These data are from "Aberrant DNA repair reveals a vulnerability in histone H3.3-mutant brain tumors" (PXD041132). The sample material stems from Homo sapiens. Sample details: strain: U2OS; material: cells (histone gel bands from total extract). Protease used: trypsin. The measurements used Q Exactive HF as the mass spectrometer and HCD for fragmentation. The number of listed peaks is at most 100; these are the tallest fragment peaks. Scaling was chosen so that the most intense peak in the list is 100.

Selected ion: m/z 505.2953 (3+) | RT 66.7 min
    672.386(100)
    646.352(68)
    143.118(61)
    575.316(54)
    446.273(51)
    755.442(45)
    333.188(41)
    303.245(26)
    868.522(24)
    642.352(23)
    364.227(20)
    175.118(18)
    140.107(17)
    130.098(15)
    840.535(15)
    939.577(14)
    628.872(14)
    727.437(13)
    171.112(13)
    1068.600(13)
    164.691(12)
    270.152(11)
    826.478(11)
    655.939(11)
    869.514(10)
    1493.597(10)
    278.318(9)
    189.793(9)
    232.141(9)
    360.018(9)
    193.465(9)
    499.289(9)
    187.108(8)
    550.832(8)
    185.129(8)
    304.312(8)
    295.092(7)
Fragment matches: 672.386 [y12++] | 646.352 [y6+] | 143.118 [a2+] | 575.316 [y5+] | 446.273 [y4+] | 755.442 [b7+] | 333.188 [y3+] | 868.522 [b8+] | 642.352 [b6+] | 175.118 [y1+] | 840.535 [a8+] | 939.577 [b9+] | 628.872 [y11++] | 171.112 [b2+] | 1068.600 [b10+] | 232.141 [y2+] | 499.289 [p-H2O+++] | 187.108 [internal-SV] | 185.129 [internal-LA]
Rank 1: GLSVREILAELTGR (near certain)
PTMs: none | Molecular formula: C65H116N20O21 | Monoisotopic mass: 1512.8624 Da | Mass error: +1.1 ppm | Explained intensity: 73% | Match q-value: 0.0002 | Source protein: Pyruvate dehydrogenase E1 component subunit alpha, somatic form, mitochondrial (PDHA1, P08559) | Residues: 128-141 | Order not fixed by the main ion series: G1-L2, V4-E6